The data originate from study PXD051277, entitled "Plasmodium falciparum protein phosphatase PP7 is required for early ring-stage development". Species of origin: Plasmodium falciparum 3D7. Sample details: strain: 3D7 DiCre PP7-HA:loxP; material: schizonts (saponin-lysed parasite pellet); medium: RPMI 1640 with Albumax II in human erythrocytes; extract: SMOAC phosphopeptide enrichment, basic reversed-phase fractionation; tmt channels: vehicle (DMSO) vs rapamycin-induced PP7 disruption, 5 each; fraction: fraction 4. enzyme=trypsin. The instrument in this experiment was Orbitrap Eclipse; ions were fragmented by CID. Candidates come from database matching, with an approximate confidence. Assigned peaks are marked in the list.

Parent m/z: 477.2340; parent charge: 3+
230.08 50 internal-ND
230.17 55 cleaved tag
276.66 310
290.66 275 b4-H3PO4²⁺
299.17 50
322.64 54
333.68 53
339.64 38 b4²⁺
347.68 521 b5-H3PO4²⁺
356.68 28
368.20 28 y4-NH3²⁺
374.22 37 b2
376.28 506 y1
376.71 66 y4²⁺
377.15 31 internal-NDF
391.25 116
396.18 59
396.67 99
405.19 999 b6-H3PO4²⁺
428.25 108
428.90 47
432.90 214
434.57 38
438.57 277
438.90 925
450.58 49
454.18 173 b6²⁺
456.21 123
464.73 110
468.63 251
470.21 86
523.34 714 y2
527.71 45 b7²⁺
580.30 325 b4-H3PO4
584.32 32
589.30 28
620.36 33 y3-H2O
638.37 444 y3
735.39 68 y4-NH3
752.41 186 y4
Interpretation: [TMT6plex]-SGS[Phospho]HNDFK[TMT6plex] - 75% / [TMT6plex]-S[Phospho]GSHNDFK[TMT6plex] - 20%
Protein: Putative E3 ubiquitin-protein ligase protein PFF1365c (PFF1365c, C6KTB7) | Protein's organism: Plasmodium falciparum | Neutral mass: 1428.680 Da